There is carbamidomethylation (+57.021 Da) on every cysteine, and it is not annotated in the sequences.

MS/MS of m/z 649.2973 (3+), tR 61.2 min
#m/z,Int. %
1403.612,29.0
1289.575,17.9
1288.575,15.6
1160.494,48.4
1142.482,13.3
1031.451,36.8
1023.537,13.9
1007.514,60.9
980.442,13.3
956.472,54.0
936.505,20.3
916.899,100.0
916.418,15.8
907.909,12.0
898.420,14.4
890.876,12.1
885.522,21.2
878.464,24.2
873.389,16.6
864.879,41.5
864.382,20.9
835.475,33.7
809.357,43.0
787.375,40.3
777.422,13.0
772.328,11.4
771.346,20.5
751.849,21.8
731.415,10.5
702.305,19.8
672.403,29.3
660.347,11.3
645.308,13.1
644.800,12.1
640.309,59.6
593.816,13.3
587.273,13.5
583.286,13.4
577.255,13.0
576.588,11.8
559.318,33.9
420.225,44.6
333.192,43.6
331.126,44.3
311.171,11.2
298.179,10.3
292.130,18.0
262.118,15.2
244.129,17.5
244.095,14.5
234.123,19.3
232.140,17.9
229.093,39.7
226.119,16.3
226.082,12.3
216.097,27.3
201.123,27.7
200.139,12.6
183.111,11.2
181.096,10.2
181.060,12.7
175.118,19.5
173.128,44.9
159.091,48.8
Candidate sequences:
#1 ISQDVDKEDEFGYSWK: 0.99
PTMs: none; Elemental formula: C87H124N20O31; Calculated monoisotopic mass: 1944.8741 Da; Cleavages seen: 14 of 15; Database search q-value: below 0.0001; Organism: Homo sapiens; Precursor neutral mass: 1944.870 Da; Order not shown by the fragments: W15-K16
Fragment matches:
y2 333.192
y3 420.225
y4 583.286
y5 640.309
y6 787.375
y7 916.418
y8 1031.451
y9 1160.494
y10 1288.575
y10++ 644.800
y11 1403.612
y11++ 702.305
y12++ 751.849
y13++ 809.357
y14++ 873.389
y15++ 916.899
b2 201.123
y14-H2O++ 864.382
y14-NH3++ 864.879
y15-H2O++ 907.909
b2-H2O 183.111
b3-H2O 311.171
b8-NH3 898.420
b10-NH3 1142.482
b11-NH3 1289.575
a2 173.128
int. SQ 216.097
int. QD 244.095
int. DK 244.129
int. SQD 331.126
imm(W) 159.091

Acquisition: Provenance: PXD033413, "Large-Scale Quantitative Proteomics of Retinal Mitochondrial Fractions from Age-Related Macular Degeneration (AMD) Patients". The sample was sourced from Homo sapiens. The sample: material: retinal pigment epithelium, organelle-enriched fraction; clinical group: early AMD (Minnesota Grading System stage 2). The sample was digested using trypsin. Measured on Orbitrap Fusion Lumos.